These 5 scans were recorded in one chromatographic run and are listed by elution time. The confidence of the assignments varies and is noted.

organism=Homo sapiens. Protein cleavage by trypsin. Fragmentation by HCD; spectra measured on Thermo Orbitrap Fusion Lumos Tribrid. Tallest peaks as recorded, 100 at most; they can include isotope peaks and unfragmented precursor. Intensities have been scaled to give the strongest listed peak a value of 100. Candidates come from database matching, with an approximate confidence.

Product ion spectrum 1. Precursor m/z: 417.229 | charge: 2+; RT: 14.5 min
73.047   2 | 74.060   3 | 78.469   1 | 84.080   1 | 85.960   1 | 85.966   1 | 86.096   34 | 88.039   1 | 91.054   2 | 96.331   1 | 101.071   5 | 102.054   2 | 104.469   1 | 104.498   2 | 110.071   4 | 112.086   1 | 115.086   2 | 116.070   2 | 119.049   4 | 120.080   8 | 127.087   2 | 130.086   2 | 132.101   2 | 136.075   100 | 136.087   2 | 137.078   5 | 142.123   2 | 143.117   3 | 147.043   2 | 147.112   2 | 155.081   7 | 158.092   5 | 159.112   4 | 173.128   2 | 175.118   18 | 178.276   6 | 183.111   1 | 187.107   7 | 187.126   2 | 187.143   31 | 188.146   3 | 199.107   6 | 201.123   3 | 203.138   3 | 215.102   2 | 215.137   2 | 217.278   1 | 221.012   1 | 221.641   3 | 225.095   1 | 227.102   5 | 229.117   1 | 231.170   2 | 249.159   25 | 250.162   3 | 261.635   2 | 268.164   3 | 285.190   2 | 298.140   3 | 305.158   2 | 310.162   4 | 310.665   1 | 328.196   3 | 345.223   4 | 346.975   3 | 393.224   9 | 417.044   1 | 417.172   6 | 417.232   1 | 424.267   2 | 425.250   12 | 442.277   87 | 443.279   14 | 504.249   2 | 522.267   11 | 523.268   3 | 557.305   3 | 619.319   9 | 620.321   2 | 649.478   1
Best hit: TIPEAFR
Certainty: highly likely, 85%
What each peak is: a(1) 74.06, imm. L/I 86.10, imm. E 102.05, imm. R-NH3 112.09, imm. F 120.08, y(1)-NH3 158.09, y(1) 175.12, a(2) 187.14, a(2)+i 188.15, b(2) 215.14, y(4)^2 261.64, internal-PEA 298.14, y(2)-NH3 305.16, y(5)^2 310.16, y(5)^2+i 310.67, y(3) 393.22, y(4)-H2O 504.25, y(4) 522.27, y(4)+i 523.27, y(5) 619.32, y(5)+i 620.32

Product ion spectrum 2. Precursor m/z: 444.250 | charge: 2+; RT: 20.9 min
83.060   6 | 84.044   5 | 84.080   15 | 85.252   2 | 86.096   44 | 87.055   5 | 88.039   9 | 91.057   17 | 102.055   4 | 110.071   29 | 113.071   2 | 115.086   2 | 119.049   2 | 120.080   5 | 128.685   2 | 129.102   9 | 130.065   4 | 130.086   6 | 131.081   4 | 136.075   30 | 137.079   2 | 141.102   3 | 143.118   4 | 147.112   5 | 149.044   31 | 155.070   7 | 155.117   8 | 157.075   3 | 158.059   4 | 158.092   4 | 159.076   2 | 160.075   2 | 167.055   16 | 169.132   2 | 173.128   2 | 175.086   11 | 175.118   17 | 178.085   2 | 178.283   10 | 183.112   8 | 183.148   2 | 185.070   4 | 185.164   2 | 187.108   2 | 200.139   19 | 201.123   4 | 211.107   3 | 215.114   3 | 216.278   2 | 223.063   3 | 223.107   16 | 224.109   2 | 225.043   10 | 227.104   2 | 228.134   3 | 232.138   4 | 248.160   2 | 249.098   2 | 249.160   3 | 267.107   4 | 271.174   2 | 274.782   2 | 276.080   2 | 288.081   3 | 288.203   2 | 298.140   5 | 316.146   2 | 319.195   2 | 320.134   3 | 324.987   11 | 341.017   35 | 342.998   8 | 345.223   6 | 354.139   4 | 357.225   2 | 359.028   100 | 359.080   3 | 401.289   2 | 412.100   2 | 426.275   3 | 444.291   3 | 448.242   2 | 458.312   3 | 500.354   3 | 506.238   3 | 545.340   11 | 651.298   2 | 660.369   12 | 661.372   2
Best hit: NLDSIIGR
Certainty: highly likely, 90%
What each peak is: imm. L/I 86.10, a(1) 87.06, imm. D 88.04, y(1)-NH3 158.09, y(1) 175.12, a(2) 200.14, b(2)-NH3 211.11, y(2)-NH3 215.11, b(2) 228.13, y(2) 232.14, y(3) 345.22, y(4) 458.31, y(5) 545.34, y(6) 660.37, y(6)+i 661.37

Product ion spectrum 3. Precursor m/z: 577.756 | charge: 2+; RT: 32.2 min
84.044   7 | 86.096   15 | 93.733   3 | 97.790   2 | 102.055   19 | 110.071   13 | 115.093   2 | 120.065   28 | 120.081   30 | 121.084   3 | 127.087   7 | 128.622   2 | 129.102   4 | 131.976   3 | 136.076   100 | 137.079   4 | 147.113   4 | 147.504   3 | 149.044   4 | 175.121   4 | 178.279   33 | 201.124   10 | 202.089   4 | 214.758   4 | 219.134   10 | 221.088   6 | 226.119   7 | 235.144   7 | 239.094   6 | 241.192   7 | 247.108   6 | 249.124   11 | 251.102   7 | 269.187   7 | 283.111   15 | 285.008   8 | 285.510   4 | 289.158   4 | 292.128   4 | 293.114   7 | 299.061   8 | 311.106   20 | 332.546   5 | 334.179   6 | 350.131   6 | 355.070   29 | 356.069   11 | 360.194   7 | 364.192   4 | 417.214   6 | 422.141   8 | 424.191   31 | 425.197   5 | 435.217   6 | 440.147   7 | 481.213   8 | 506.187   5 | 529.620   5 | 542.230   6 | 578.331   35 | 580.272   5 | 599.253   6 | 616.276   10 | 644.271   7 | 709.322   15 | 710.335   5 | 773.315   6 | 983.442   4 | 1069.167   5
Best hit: M[Oxidation]YLGYEYVT
Certainty: almost certain, 99%
What each peak is: imm. E-H2O 84.04, imm. L/I 86.10, y(1)-H2O 102.06, y(1) 120.07, imm. Y 136.08, imm. Y+i 137.08, y(2)-H2O 201.12, y(2) 219.13, b(2)-CH4SO 247.11, a(2) 283.11, internal-YE 293.11, b(2) 311.11, internal-YLG 334.18, internal-GYE 350.13, b(3)-CH4SO 360.19, b(4)-CH4SO 417.21, b(3) 424.19, b(3)+i 425.20, b(4) 481.21, b(5)-CH4SO 580.27, a(5) 616.28, b(5) 644.27, b(6)-CH4SO 709.32, b(6) 773.32

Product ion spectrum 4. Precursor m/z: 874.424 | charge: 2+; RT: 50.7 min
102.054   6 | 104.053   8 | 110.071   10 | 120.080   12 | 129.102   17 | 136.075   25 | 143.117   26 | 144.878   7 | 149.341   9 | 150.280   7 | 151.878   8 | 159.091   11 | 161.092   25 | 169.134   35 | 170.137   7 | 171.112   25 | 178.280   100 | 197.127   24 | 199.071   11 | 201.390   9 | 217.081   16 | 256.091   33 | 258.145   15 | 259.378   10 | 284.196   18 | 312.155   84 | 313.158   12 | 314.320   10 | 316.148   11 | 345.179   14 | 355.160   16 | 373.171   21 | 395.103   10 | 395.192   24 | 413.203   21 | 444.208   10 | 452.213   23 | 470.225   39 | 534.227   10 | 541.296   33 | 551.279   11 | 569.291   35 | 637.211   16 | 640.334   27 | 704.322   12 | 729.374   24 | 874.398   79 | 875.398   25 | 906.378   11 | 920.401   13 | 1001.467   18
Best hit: GLLSDSMTDVPVDTGVAA
Certainty: highly likely, 85%
What each peak is: imm. M 104.05, a(2) 143.12, y(2) 161.09, b(2) 171.11, b(3) 284.20, b(7) 704.32, y(8) 729.37, b(9) 920.40, b(10)-H2O 1001.47

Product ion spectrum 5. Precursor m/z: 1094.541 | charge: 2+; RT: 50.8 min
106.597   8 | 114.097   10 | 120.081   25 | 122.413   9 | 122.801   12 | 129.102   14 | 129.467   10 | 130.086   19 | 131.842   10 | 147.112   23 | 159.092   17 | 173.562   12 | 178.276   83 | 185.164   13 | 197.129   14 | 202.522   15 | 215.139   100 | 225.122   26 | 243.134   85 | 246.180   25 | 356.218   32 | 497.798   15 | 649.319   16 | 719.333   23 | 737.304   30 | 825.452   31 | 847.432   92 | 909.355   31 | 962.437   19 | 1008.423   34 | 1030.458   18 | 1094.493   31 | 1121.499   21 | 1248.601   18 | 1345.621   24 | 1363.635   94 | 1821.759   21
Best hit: EILVGDVGQTVDDPYATFVK + a sodium ion in place of a proton (+21.982 Da) (site open)
Certainty: about even, 40%
What each peak is: imm. F 120.08, y(1)-H2O 129.10, y(1)-NH3 130.09, y(1) 147.11, a(2) 215.14, b(2)-H2O 225.12, b(2) 243.13, y(2) 246.18, b(3) 356.22, b(6) 649.32, y(7) 825.45, b(12) 1248.60, b(13)-H2O 1345.62, b(13) 1363.64